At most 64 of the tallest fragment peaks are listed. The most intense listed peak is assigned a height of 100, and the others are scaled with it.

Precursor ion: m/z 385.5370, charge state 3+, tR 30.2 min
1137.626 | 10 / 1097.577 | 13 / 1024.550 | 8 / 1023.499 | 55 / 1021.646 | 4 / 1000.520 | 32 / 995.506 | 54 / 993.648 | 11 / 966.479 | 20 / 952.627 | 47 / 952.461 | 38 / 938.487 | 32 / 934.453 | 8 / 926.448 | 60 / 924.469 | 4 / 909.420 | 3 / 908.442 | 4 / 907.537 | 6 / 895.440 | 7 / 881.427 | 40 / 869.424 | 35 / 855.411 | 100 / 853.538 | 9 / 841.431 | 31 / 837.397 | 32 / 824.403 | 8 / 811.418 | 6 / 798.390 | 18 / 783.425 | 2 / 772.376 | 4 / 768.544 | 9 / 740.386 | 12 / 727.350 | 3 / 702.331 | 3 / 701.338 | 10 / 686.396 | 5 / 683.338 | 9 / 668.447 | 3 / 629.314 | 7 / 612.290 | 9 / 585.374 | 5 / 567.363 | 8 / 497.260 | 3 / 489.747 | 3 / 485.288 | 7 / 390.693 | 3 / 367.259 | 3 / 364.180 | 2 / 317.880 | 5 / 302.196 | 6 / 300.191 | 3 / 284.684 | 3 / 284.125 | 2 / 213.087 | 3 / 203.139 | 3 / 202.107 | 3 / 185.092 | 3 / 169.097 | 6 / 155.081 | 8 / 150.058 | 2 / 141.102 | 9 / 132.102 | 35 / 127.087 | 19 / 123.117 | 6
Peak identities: y_1 +L (132.102) | y_2 +A (203.139) | y_3 +P (300.191) | y_8 (1000.520) | y_9 +P (1097.577) | b_2 +GP (155.081) | b_4 +WR (497.260) | b_5 +D (612.290) | b_6 +K (740.386) | b_7 +D (855.411) | b_8 +P (952.461) | b_9 +A (1023.499) | b_7-H2O (837.397) | b_8-H2O (934.453) | a_2 (127.087) | a_8 (924.469) | a_9 (995.506) | int PA-CO (141.102) | int PA (169.097) | int DP-CO (185.092) | int DP (213.087) | int DPA (284.125) | int PWRDKD (798.390)
Possible peptides:
1) GPWRDKDPAL (secure, 99%)
Elemental formula: C52H79N15O15; Explained intensity: 51%; Protein: Interleukin-32 (IL32, P24001); Residues: 46-55; Protein's organism: Homo sapiens; Stretches of unproven order: W3-R4

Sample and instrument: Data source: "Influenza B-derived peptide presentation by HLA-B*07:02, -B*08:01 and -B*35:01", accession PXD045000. The sample analysed here came from Homo sapiens. Sample details: strain: C1R.B*07:02; material: B-lymphoblastoid cells; genotype: transfected with HLA-B*07:02; treatment: uninfected; extract: HLA class I peptides immunopurified with W6/32 antibody; fraction: pool 5. Undigested sample; no protease applied. Recorded on Q Exactive.